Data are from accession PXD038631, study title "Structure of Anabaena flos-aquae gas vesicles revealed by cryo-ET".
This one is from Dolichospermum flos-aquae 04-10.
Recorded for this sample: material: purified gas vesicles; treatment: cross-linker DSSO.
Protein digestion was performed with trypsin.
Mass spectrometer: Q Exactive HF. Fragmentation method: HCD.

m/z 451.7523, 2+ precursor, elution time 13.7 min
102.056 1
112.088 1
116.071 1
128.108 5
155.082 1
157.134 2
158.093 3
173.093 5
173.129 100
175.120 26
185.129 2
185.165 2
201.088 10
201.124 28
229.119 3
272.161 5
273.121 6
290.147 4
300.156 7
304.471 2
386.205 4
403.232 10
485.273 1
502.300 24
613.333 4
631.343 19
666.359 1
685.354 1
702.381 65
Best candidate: SLAEVIDR, 99%
Formula: C38H67N11O14
Theoretical neutral mass: 901.4869 Da
Matched intensity: 96%
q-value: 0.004
Protein's organism: Dolichospermum flos-aquae
Measured neutral mass: 901.490 Da
Cleavage: one end was not made by the enzyme
Peak assignments:
102.056 1 immonium E
112.088 1 immonium R-NH3
116.071 1 none
128.108 5 none
155.082 1 none
157.134 2 LA-CO internal
158.093 3 y1-NH3
173.093 5 AE-CO internal
173.129 100 a2
175.120 26 y1
185.129 2 LA internal
185.165 2 none
201.088 10 AE internal
201.124 28 b2
229.119 3 EV internal
272.161 5 b3
273.121 6 y2-NH3
290.147 4 y2
300.156 7 AEV internal
304.471 2 none
386.205 4 y3-NH3
403.232 10 y3
485.273 1 y4-NH3
502.300 24 y4
613.333 4 y5-H2O
631.343 19 y5
666.359 1 none
685.354 1 y6-NH3
702.381 65 y6